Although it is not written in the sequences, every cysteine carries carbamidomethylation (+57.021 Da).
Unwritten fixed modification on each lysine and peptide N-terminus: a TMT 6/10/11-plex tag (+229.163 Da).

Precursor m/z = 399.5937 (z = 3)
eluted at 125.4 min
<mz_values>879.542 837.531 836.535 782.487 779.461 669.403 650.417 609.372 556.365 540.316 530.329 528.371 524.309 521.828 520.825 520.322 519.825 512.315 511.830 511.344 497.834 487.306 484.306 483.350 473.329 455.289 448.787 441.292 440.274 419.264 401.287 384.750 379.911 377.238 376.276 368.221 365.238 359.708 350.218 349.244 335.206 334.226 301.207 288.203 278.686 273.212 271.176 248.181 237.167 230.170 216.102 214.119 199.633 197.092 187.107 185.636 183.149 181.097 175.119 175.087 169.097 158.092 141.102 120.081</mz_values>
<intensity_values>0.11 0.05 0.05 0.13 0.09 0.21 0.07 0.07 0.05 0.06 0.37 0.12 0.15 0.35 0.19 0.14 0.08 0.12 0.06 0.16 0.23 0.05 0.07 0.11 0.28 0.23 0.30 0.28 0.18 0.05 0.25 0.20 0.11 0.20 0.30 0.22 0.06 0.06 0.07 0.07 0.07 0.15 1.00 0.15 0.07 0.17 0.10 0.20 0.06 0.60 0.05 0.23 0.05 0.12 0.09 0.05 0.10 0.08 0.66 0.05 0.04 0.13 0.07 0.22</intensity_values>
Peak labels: 301.207: b1 | 175.119: y1 | 230.170: tag ion | 530.329: y4 | 448.787: y7++ | 401.287: y3 | 455.289: b6++ | 669.403: y5-NH3 | 440.274: y7-NH3++ | 273.212: a1 | 511.344: b3 | 334.226: b4++ | 288.203: y2 | 158.092: y1-NH3 | 782.487: y6-NH3 | 512.315: y4-H2O | 483.350: a3 | 879.542: y7-NH3 | 271.176: y2-NH3 | 779.461: b5-NH3 | 650.417: b4-NH3 | 335.206: y5-NH3++ | 609.372: internal-PLREL | 511.830: b7++
First choice: APLRELLR (0.99)
Mods: only the fixed ones
Chemical formula: C51[13C]4H98N15[15N]O13
Calculated mass: 1195.7604 Da
Mass error: -0.9 ppm
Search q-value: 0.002
Protein: Scaffold protein ILK (ILK, Q13418)

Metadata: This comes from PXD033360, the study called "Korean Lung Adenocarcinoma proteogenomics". Sample source (organism): Homo sapiens. The sample: material: lung tissue; clinical group: never-smoker lung adenocarcinoma without EGFR or ALK alteration; extract: tryptic peptides, high-pH reversed-phase fraction, global proteome; fraction: 17. Proteins were digested with trypsin. Instrument = Q Exactive; fragmentation = HCD.